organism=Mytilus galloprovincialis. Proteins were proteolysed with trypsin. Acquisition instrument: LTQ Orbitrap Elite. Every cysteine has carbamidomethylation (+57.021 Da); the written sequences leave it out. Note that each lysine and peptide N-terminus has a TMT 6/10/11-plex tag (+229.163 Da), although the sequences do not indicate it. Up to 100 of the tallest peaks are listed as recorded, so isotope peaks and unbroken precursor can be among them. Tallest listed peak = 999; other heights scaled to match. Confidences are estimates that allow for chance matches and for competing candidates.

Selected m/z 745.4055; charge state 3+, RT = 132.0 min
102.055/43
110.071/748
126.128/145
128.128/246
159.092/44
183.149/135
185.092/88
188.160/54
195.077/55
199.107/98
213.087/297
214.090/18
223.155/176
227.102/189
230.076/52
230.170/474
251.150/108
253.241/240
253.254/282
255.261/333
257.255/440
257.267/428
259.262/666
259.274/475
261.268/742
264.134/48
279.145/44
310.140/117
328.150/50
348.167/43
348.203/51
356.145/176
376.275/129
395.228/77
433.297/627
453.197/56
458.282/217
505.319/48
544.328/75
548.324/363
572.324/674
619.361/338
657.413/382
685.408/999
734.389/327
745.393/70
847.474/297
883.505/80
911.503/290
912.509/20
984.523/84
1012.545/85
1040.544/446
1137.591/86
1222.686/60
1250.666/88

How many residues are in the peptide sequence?
Peptide length = 16 residues.

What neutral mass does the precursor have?
From (m/z − 1.00728) × 3 we get 2233.195 Da.

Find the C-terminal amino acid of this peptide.
Lysine (K).

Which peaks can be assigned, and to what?
376.275 y1 +K, 433.297 y2 +G, 548.324 y3 +N[+0.9840], 619.361 y4 +A, 734.389 y5 +D, 847.474 y6 +L, 984.523 y7 +H, 458.282 b2 +LD, 572.324 b3 +N, 685.408 b4 +L, 911.503 b6 +PE, 1040.544 b7 +E, 1137.591 b8 +P, 544.328 a3, 657.413 a4, 883.505 a6, 1012.545 a7, 199.107 int PE-28, 223.155 int IH-28, 227.102 int PE, 230.076 int DN, 251.150 int IH, 348.203 int PIH, 356.145 int PEE, 453.197 int PEEP, 102.055 immonium E, 110.071 immonium H, 230.170 whole tag, 126.128 reporter, 128.128 reporter, 912.509 b6 M+1

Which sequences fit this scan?
LDNLPEEPIHLDAN[+0.9840]GK
Est. probability: 99%

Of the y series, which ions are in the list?
y1, y2, y3, y4, y5, y6 and y7.

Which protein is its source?
Uncharacterized protein (MGAL_10B000819, A0A8B6GDQ0), residues 394 to 409 (other genes whose proteins hold it: 1).